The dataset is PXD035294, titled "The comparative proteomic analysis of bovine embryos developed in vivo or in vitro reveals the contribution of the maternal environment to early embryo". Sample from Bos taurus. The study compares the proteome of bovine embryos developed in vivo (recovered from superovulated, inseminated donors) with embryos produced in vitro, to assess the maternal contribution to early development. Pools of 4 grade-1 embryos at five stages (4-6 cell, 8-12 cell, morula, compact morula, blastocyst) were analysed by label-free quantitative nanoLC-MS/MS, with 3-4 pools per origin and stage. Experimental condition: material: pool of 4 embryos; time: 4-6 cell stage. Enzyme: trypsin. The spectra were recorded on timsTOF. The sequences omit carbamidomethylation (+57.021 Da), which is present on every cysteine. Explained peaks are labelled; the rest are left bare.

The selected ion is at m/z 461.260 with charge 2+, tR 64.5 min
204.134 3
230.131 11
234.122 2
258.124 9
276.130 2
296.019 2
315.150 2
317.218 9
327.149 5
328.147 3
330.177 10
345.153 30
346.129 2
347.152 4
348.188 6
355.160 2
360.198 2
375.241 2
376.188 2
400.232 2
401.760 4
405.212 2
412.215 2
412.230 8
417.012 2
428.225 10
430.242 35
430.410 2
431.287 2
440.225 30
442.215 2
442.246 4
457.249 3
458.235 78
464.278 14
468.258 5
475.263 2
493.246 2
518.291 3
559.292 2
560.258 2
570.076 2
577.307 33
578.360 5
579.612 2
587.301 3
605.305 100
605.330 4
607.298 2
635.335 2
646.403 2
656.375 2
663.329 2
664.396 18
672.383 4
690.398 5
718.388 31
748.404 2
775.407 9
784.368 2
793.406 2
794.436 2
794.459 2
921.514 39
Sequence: no confident match
Measured neutral mass: 920.505 Da